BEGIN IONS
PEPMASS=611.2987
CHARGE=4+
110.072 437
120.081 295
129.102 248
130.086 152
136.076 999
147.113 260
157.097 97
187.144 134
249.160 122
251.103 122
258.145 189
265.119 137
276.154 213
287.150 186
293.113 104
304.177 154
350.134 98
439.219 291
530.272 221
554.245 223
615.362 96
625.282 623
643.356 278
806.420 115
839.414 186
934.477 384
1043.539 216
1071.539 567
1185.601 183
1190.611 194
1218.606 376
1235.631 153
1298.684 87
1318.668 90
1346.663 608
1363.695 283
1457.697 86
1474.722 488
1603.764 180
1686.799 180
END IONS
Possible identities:
1) FRPELYQHFQQETIADYEK, 0.99
Modifications: none; Calculated mass: 2441.1652 Da; Explained intensity: 88%; Backbone bonds with an ion: 15 of 18; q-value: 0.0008; Order taken from the database: F1-R2, P3-E4, T13-I14
Ions assigned:
147.113 y1
276.154 y2
439.219 y3
554.245 y4
625.282 y5
839.414 y7
304.177 b2
530.272 b4
643.356 b5
806.420 b6
934.477 b7
1071.539 b8
1218.606 b9
1346.663 b10
1474.722 b11
1603.764 b12
129.102 y1-H2O
130.086 y1-NH3
258.145 y2-H2O
287.150 b2-NH3
1457.697 b11-NH3
1686.799 b13-H2O
615.362 a5
1043.539 a8
1190.611 a9
1318.668 a10
265.119 int. YE-CO
293.113 int. YE
350.134 int. ADY
110.072 imm(H)
120.081 imm(F)
136.076 imm(Y)

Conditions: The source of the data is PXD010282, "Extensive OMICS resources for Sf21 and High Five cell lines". The study's record names Spodoptera frugiperda and Trichoplusia ni. For digestion, trypsin was used. Peaks come from MaxQuant's processed lists, in which most multiply charged fragments are given as 1+.